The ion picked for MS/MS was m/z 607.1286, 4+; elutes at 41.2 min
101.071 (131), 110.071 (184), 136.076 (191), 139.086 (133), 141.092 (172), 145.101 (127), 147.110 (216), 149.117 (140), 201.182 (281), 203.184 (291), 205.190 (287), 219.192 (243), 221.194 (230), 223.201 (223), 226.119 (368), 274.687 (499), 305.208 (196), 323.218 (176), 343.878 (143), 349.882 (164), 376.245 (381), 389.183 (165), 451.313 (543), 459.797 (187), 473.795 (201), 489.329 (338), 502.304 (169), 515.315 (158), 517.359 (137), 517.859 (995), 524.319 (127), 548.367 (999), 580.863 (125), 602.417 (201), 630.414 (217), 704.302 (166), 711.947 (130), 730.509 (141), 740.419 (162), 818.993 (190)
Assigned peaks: y2 = 548.367, b4^2 = 517.859, y1 = 451.313, y2^2 = 274.687, b1 = 376.245, internal PQ = 226.119, b2 = 489.329, b6^2 = 630.414, b3 = 602.417, cleaved tag = 305.208, imm(Y) = 136.076, b9^2 = 818.993, y6^2 = 502.304, imm(Q) = 101.071, b7^2 = 711.947
Match: (+304.21)-AIIK(+304.21)PQYVDQIPK(+304.21)
How sure: almost certain, 99%
Modifications: an iTRAQ 8-plex tag on the N-terminus, an iTRAQ 8-plex tag on K4 and an iTRAQ 8-plex tag on K13; Precursor mass error: -0.8 ppm; Matched intensity: 55%; Precursor neutral mass: 2424.485 Da

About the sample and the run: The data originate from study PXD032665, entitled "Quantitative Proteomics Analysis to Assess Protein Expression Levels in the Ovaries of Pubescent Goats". Sample from Capra hircus. Protein cleavage by trypsin. Instrument of acquisition: Q Exactive HF.